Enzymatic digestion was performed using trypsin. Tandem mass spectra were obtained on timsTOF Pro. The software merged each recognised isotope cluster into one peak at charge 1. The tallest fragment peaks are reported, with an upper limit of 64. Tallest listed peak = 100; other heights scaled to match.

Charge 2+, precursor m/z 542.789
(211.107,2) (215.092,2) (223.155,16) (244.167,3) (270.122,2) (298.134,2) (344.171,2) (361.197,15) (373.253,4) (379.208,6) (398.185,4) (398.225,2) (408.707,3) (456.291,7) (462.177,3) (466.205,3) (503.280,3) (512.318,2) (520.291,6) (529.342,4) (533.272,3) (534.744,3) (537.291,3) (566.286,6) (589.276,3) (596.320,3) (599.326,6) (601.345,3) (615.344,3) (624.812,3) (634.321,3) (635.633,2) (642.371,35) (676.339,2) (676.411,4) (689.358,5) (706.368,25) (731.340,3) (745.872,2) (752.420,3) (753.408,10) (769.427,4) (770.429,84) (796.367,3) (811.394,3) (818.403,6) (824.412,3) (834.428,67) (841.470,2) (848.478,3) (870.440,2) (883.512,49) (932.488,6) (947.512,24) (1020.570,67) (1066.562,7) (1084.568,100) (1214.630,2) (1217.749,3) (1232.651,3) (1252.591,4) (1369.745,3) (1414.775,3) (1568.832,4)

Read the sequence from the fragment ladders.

The precursor ion (m/z 542.789, charge 2+) has a neutral mass of 1083.563 Da.

Reading the y ions from the C-terminus, with water plus a proton (19.018) as the start:
y(n) 373.253: +354.235 = an unassigned stretch
y(n) 520.291: +147.038 = M(+15.99)
y(n) 706.368: +186.077 = W
y(n) 834.428: +128.060 = Q
y(n) 947.512: +113.084 = L/I
Taking the last y ion from MH+ leaves 137.06 = H

b-ion ladder, read starting at the N-terminus, from a single proton (1.007):
b(n) 379.208: +378.201 = an unassigned stretch
b(n) 811.394: +432.186 = an unassigned stretch
Last b -> MH+ - H2O (whole peptide): 255.17 = a gap consistent with R + V

From b 811.394, y 373.253 and the neutral mass: 99.07 = V

These singly charged ions give only part of the sequence: HLQWM[Oxidation]V(255.17 Da). Mass does not tell L from I, so L stands for either.

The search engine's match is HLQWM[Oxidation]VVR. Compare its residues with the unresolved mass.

VR weighs 255.170, for the gap of 255.17.
The whole peptide comes to 1083.565 Da, against 1083.563 measured.

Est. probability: 99%
Annotated peaks: precursor (1084.568); y6-CH4SO (770.429); y6 (834.428); y7-CH4SO (883.512); y5-CH4SO (642.371); y5 (706.368); y7 (947.512); a2 (223.155); b3-H2O (361.197); y4-CH4SO (456.291); y4 (520.291); b3 (379.208); y3 (373.253); int(QWM[Oxidation]) (462.177); b6 (811.394)